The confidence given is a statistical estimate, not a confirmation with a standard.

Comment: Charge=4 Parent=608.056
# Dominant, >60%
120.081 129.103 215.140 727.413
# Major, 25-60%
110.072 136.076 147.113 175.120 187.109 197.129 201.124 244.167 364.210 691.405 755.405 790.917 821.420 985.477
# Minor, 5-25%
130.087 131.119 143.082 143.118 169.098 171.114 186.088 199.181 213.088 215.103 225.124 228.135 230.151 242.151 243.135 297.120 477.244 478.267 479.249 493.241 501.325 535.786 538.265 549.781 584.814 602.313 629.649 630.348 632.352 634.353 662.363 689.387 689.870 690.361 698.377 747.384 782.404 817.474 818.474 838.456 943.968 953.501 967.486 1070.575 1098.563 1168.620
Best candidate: VDINTPDVDVHGPDWHLKM[Oxidation]PK
ID confidence: strong, 90%
Not ruled out: -
Modified residues: oxidation on M19
Molecular formula: C108H165N29O33S
Intensity explained: 23%
Bond coverage: 6 of 20
Species: Homo sapiens
Order not fixed by the main ion series: V1-D2, I3-T5, P6-P13, W15-M19
Matched peaks: immonium H = 110.072 | y1-H2O = 129.103 | y1-NH3 = 130.087 | y1 = 147.113 | a2 = 187.109 | b2 = 215.103 | y2 = 244.167 | y7^2 = 478.267 | y8^2 = 535.786 | y16^3 = 629.649 | y16^2 = 943.968 | y17-H2O^2 = 985.477

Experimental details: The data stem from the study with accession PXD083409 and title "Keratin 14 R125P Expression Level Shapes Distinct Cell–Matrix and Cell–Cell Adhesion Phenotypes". The sample was prepared from Homo sapiens. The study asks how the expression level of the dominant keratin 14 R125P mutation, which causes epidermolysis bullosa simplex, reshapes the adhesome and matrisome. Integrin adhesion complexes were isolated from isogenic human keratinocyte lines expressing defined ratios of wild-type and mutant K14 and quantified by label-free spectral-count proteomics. The sample: material: integrin adhesion complexes from keratinocytes; time: 72 h culture; extract: DTBP-crosslinked integrin adhesion complex isolation, in-gel trypsin digestion. Protein digestion was performed with trypsin. Data acquired on Q Exactive HF.